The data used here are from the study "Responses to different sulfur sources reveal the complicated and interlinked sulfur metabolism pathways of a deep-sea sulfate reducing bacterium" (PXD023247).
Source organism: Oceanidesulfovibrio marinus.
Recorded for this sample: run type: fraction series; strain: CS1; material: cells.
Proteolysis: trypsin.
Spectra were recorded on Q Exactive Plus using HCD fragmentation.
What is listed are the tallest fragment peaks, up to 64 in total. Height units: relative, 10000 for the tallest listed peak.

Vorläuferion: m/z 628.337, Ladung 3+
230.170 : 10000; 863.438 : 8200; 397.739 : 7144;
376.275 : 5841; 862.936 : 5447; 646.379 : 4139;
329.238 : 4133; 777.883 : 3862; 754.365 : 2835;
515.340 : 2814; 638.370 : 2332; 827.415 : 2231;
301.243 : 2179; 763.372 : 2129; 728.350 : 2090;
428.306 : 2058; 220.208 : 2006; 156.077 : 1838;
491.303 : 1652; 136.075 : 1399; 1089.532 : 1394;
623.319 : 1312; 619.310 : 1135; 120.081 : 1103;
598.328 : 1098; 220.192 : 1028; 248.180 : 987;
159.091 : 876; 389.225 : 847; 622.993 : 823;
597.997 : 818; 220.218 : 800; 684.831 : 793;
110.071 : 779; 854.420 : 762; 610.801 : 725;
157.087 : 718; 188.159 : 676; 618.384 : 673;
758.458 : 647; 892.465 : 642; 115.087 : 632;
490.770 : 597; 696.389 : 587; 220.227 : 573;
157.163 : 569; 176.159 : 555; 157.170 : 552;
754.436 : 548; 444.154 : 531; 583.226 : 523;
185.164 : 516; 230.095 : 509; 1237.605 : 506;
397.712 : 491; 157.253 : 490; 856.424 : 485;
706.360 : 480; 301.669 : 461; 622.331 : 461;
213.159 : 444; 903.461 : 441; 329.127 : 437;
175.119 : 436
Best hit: [TMT6plex]-VVSMPC[Carbamidomethyl]ADRFDK[TMT6plex]
Chance of being right: 99%
Modified residues: a TMT 6/10/11-plex tag on the N-terminus, carbamidomethylation on C6 and a TMT 6/10/11-plex tag on K12
Elemental formula: C76[13C]8H137N19[15N]2O23S2
Calculated monoisotopic mass: 1881.9847 Da
Protein match: Transketolase (tkt, A0A6P1ZK50)
Position in protein: 585-596
Taxon: Oceanidesulfovibrio marinus
Order taken from the database: P5-C6, A7-D8
Matched peaks: 120.081 [imm. F] | 230.170 [intact tag] | 301.243 [a1] | 329.127 [internal PC[Carbamidomethyl]A] | 329.238 [b1] | 376.275 [y1] | 389.225 [y4-17^2+] | 397.739 [y4^2+] | 428.306 [b2] | 444.154 [internal PC[Carbamidomethyl]AD] | 490.770 [y6^2+] | 491.303 [y2] | 515.340 [b3] | 610.801 [y8-17^2+] | 618.384 [a4] | 619.310 [y8^2+] | 622.331 [prec-18^3+] | 623.319 [b9^2+] | 638.370 [y3] | 646.379 [b4] | 684.831 [y9^2+] | 728.350 [y10^2+] | 754.365 [b11^2+] | 777.883 [y11^2+] | 892.465 [y5-17] | 903.461 [b6] | 1089.532 [b8] | 1237.605 [y8]